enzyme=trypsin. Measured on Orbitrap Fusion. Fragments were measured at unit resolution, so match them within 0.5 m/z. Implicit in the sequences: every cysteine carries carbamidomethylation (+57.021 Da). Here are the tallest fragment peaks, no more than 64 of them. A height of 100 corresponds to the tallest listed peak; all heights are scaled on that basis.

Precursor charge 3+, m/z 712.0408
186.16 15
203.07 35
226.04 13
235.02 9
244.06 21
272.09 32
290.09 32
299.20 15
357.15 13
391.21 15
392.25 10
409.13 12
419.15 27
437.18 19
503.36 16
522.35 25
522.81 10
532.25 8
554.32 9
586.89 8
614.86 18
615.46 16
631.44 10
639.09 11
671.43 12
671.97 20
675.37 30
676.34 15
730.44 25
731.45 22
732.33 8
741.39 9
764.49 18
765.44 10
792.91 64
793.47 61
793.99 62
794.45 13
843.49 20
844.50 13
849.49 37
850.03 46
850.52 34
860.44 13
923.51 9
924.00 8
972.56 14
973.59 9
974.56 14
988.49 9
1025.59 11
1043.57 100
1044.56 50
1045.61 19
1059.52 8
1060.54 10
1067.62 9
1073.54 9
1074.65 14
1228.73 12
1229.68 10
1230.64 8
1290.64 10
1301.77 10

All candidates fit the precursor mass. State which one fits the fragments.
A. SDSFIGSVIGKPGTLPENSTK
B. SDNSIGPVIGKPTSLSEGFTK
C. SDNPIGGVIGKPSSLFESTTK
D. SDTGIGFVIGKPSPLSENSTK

Candidate A: SDSFIGSVIGKPGTLPENSTK.

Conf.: confident, 99%
Assigned peaks:
* 675.37 = y6
* 1043.57 = y10
* 522.35 = y10^2
* 1228.73 = y12
* 671.43 = y13^2
* 764.49 = y15^2
* 792.91 = y16^2
* 849.49 = y17^2
* 203.07 = b2
* 290.09 = b3
* 437.18 = b4
* 730.44 = b15^2
* 843.49 = b17^2
* 272.09 = b3-H2O
* 419.15 = b4-H2O
* 532.25 = b5-H2O
* 1073.54 = b11-H2O
* 1044.56 = y10 iso1
* 1229.68 = y12 iso1